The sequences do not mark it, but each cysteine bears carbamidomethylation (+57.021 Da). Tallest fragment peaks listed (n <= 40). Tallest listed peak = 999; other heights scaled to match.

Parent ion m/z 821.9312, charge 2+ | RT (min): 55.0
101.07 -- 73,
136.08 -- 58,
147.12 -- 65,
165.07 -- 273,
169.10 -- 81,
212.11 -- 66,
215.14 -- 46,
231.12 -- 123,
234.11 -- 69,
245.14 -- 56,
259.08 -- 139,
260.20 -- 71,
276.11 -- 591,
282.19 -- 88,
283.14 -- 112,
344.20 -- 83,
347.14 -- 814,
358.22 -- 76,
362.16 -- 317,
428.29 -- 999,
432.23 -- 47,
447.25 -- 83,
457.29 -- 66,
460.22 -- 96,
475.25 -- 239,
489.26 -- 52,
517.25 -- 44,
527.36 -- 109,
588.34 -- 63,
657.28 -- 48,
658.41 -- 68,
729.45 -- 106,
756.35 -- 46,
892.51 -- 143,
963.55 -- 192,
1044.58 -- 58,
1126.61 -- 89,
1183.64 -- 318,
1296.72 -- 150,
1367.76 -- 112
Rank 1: M(+15.99)QALGYAYAMVPAIK (0.99)
PTMs: oxidation on M1 | Formula: C75H119N17O20S2 | Precursor error: +13.4 ppm | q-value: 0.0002
Labelled peaks: 428.29 is y4; 347.14 is b3; 276.11 is b2; 1183.64 is y11; 963.55 is y9; 1296.72 is y12; 892.51 is y8; 259.08 is b2-NH3; 231.12 is int MV; 283.14 is b3-CH4SO; 1367.76 is y13; 527.36 is y5; 729.45 is y7; 460.22 is b4; 1126.61 is y10; 282.19 is int PAI; 169.10 is int PA; 101.07 is Q immonium; 260.20 is y2; 658.41 is y6; 212.11 is b2-CH4SO; 147.12 is y1; 136.08 is Y immonium; 432.23 is a4; 517.25 is b5

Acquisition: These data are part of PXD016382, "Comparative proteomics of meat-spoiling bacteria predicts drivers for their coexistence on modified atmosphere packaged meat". Experimental condition: material: bacterial cells; medium: meat simulation medium; time: exponential growth phase. Digestion of the proteins employed trypsin. The spectra come from Q Exactive HF-X, and fragmentation was by HCD.